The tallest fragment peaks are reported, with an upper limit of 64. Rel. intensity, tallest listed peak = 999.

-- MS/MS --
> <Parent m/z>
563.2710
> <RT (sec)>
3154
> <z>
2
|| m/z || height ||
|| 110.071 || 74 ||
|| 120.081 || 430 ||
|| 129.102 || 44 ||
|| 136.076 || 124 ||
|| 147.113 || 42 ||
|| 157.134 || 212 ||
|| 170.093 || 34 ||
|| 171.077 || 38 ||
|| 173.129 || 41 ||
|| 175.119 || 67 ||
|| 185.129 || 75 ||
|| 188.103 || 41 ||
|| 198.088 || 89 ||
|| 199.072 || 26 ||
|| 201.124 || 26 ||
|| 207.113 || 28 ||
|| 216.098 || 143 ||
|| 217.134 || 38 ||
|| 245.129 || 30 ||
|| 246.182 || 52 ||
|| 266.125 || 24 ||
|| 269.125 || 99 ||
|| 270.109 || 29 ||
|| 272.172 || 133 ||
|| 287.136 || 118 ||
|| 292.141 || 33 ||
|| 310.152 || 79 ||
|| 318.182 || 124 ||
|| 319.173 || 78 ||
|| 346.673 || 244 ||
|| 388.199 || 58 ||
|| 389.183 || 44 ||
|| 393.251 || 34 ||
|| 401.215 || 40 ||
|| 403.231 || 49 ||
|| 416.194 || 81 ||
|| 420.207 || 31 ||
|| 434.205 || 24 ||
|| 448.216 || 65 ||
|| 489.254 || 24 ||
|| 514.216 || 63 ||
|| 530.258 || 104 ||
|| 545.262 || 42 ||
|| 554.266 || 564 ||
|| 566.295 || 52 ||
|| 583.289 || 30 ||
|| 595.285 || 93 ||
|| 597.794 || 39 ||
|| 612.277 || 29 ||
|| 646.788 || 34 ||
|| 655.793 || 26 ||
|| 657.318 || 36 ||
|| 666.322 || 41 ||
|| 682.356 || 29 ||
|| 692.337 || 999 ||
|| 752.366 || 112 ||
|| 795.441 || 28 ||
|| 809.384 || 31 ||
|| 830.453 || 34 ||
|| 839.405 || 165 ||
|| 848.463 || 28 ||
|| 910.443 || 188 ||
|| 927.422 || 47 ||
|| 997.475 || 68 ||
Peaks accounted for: 175.119: y1 +R; 319.173: y3 +SG; 448.216: y4 +E; 595.285: y5 +F; 692.337: y6 +P; 346.673: y6^2; 839.405: y7 +F; 420.207: y7^2; 910.443: y8 +A; 997.475: y9 +S; 216.098: b2 +QS; 287.136: b3 +A; 434.205: b4 +F; 198.088: b2-H2O; 199.072: b2-NH3; 269.125: b3-H2O; 270.109: b3-NH3; 416.194: b4-H2O; 188.103: a2; 554.266: p-H2O^2; 217.134: internal FP-CO; 245.129: internal FP; 120.081: F immonium
Interpretation: QSAFPFESGR (confident, 99%)
Modifications: none
Precursor mass error: +2.1 ppm
Share of listed intensity explained: 62%
Residues whose order the peaks leave open: S8-G9

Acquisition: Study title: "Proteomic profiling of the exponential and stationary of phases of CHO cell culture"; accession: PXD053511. Biological source: Cricetulus griseus. Sample conditions: strain: CHO-K1GS (non-antibody producing); material: cell pellet; medium: CD FortiCHO with 4 mM L-glutamine; treatment: cycloheximide before harvest; dose: 100 µg/ml for 5 min; time: 96 h (exponential phase). Protein digestion was performed with trypsin. Run on Orbitrap Eclipse, fragmented with HCD.